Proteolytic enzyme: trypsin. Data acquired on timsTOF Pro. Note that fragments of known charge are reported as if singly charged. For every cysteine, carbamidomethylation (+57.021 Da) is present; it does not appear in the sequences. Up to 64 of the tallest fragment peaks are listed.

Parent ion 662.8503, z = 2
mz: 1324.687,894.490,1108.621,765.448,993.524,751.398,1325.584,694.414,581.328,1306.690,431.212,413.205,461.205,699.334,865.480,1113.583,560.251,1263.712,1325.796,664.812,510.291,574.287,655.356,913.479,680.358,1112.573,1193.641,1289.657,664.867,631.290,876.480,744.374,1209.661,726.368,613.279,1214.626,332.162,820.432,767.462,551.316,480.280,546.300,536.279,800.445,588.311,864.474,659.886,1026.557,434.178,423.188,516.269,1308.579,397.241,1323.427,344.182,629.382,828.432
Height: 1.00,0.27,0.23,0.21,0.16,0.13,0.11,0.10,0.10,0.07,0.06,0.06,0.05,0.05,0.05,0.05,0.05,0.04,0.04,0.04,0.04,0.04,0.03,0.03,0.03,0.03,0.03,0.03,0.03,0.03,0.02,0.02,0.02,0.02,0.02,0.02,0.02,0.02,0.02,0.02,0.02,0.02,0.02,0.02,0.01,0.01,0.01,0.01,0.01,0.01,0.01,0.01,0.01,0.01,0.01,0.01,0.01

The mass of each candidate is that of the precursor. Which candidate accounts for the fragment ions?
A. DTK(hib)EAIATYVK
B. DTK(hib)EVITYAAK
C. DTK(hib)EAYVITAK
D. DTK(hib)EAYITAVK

Answer: A, DTK(hib)EAIATYVK. Matched b and y ion counts: 11 for A, 6 for B, 8 for C and 8 for D.

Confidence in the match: strong, 90%
Fragment annotation:
413.205,b3-H2O
431.212,b3
510.291,y4
546.300,y9-NH3^2
560.251,b4
581.328,y5
613.279,b5-H2O
631.290,b5
694.414,y6
726.368,b6-H2O
744.374,b6
765.448,y7
876.480,y8-H2O
894.490,y8
1108.621,y9
1209.661,y10
1324.687,parent